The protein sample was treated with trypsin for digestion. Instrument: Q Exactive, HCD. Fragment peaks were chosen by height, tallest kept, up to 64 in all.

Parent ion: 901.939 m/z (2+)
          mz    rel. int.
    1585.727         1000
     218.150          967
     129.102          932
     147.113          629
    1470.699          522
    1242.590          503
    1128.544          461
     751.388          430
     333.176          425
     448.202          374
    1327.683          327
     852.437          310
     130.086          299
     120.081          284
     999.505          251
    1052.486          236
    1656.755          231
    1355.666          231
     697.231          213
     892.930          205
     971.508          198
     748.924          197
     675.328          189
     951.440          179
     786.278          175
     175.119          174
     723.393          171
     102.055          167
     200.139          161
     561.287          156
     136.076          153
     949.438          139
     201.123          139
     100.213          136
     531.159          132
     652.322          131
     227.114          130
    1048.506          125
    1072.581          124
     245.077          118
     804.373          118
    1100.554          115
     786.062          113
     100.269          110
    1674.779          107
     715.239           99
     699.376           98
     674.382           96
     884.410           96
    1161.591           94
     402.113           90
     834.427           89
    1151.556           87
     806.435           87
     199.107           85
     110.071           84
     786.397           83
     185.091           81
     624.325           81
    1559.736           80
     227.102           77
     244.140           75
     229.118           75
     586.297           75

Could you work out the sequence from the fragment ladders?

The precursor m/z of 901.939 at charge 2+ translates to a neutral mass of 1801.863 Da.

We read the y series from the C-terminus, starting from water plus a proton (19.018):
y1 147.113: +128.095 = K
y2 218.150: +71.037 = A
y3 333.176: +115.026 = D
y4 448.202: +115.026 = D
y5 561.287: +113.085 = L/I
y6 675.328: +114.041 = N
y7 804.373: +129.045 = E
y8 951.440: +147.067 = F
y9 1052.486: +101.046 = T
y10 1151.556: +99.070 = V
y 1559.736: +408.180 = an unassigned stretch
What remains between the final y ion and the whole peptide (MH+)? 243.13 = a mass that would fit D + K, or R + S

b series from the N-terminal end, starting value H+ (1.007):
b2 244.140: +243.133 = a mass that would fit D + K, or R + S
b 652.322: +408.182 = an unassigned stretch
b 751.388: +99.066 = V
b 852.437: +101.049 = T
b 999.505: +147.068 = F
b 1128.544: +129.039 = E
b 1242.590: +114.046 = N
b 1355.666: +113.076 = L/I
b 1470.699: +115.033 = D
b 1585.727: +115.028 = D
b 1656.755: +71.028 = A
Difference between MH+ less water and the last b ion: 128.11 = K

Result: [gap 243.133][gap 408.182]VTFENLDDAK, incomplete where a mass is shown. Each L may be isoleucine.

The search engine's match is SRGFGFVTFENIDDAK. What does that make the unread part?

The gap of 243.133 is SR, calculated 243.133.
The gap of 408.182 is GFGF, calculated 408.180.
Its calculated mass is 1801.864 Da, and the precursor gives 1801.863.

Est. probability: 0.99
Peak assignments: y1 147.113, y2 218.150, y3 333.176, y4 448.202, y5 561.287, y6 675.328, y7 804.373, y8 951.440, y9 1052.486, y10 1151.556, y14 1559.736, b2 244.140, b6 652.322, b7 751.388, b8 852.437, b9 999.505, b10 1128.544, b11 1242.590, b12 1355.666, b13 1470.699, b14 1585.727, b15 1656.755, y1-H2O 129.102, y1-NH3 130.086, y2-H2O 200.139, y2-NH3 201.123, b2-NH3 227.114, b8-H2O 834.427, a6 624.325, a7 723.393, a9 971.508, a10 1100.554, a12 1327.683, p-H2O^2+ 892.930, internal ID 229.118, E immonium 102.055, F immonium 120.081